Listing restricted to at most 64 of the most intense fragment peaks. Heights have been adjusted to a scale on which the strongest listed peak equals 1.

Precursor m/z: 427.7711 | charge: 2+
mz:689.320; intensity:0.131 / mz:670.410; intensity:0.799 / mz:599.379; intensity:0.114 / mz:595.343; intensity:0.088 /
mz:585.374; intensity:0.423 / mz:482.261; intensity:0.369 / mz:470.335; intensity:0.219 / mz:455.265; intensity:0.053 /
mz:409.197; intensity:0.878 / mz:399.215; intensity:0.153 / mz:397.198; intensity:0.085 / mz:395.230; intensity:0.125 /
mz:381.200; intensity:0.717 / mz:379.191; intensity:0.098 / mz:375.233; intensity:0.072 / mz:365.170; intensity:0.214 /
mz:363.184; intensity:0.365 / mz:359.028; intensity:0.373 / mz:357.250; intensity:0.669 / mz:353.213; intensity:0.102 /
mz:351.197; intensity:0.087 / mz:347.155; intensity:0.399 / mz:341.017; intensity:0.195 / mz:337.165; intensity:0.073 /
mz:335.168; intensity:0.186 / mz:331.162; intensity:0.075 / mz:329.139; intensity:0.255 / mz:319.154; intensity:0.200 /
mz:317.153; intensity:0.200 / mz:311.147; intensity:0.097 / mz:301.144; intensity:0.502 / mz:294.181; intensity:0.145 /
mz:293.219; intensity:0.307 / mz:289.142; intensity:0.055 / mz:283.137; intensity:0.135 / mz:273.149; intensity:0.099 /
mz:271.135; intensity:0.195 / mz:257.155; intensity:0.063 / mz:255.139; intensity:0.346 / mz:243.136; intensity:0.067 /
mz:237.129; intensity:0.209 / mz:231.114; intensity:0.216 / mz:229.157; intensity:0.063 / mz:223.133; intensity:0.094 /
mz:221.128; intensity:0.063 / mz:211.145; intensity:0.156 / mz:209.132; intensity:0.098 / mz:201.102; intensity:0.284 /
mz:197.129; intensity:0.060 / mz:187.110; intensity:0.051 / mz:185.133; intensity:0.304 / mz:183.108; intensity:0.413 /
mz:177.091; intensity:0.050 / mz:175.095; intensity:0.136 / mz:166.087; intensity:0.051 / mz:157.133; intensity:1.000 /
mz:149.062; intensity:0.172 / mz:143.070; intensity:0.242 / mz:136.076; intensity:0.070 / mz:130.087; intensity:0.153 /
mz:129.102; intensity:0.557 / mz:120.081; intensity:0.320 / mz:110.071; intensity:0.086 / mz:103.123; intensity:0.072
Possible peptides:
#1 ALAELPLK (confidence 0.98)
Mods: none
Formula: C40H71N9O11
Calculated monoisotopic mass: 853.5273 Da
Bonds covered: 5 of 7
Precursor neutral mass: 853.528 Da
Residues the ladder does not order: A1-L2, L7-K8
Annotated peaks:
a2: 157.133
y6: 670.410
y3: 357.250
y1-H2O: 129.102
y4: 470.335
y1-NH3: 130.087
y5: 599.379
b6: 595.343

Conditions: Digestion of the proteins employed trypsin.